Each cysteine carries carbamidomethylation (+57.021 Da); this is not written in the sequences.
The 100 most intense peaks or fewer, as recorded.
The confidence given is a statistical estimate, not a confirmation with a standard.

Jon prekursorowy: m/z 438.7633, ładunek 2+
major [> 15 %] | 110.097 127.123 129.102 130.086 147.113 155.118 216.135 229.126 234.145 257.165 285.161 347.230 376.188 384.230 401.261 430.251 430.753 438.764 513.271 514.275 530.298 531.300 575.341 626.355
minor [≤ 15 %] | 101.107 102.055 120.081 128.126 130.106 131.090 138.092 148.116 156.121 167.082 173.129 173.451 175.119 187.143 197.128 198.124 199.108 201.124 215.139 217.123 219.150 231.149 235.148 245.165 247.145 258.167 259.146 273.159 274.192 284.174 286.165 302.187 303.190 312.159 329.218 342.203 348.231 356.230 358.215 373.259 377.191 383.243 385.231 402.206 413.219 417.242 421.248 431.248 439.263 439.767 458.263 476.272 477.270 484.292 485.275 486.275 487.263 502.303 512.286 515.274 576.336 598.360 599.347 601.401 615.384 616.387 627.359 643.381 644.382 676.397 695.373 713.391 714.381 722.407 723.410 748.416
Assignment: [Delta:H(2)C(2)]-KFVEISK
Chance of being right: 90%
Next best: none in contention
Modified residues: an acetaldehyde adduct on the N-terminus; Matched intensity: 81%; Protein match: Glyceraldehyde-3-phosphate dehydrogenase (gap, D5RAR0); Position in protein: 329-335; Observed mass: 875.512 Da; Order not fixed by the main ion series: none
Interpreted peaks: 513.271 (b4-NH3), 129.102 (y1-H2O), 234.145 (y2), 147.113 (y1), 130.086 (y1-NH3), 530.298 (b4), 155.118 (b1), 127.123 (a1), 514.275 (b4-NH3 13C), 430.251 (p-NH3^2+), 216.135 (y2-H2O), 384.230 (b3-NH3), 347.230 (y3), 376.188 (int(FVE)), 626.355 (b5-NH3), 285.161 (b2-NH3), 531.300 (b4 13C), 438.764 (p^2+), 430.753 (p-NH3^2+ 13C), 575.341 (y5), 722.407 (y6), 476.272 (y4), 247.145 (int(FV)), 643.381 (b5), 302.187 (b2), 385.231 (b3-NH3 13C), 502.303 (a4), 383.243 (b3-H2O), 439.263 (p^2+ 13C), 219.150 (int(FV-CO)), 627.359 (b5-NH3 13C), 615.384 (a5), 173.129 (int(IS-CO)), 274.192 (a2), 235.148 (y2 13C), 201.124 (int(IS)), 723.410 (y6 13C), 713.391 (b6-NH3), 102.055 (imm E), 120.081 (imm F), 458.263 (y4-H2O), 515.274 (b4-NH3 13C2), 130.106 (y1-H2O 13C), 644.382 (b5 13C), 101.107 (imm K), 148.116 (y1 13C), 284.174 (b2-H2O), 377.191 (int(FVE) 13C), 373.259 (a3), 286.165 (b2-NH3 13C), 512.286 (b4-H2O), 439.767 (p^2+ 13C2), 156.121 (b1 13C), 131.090 (y1-NH3 13C), 616.387 (a5 13C), 342.203 (int(VEI)), 128.126 (a1 13C), 329.218 (y3-H2O), 348.231 (y3 13C), 303.190 (b2 13C)

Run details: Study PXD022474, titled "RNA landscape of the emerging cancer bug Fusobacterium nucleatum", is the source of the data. The material is from Fusobacterium nucleatum subsp. nucleatum ATCC 23726. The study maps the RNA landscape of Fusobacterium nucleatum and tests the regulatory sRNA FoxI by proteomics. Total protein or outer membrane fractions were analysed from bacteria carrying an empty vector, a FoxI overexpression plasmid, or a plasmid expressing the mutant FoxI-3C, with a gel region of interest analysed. Digested with trypsin. Fragment spectra were generated by HCD and measured on Orbitrap Fusion.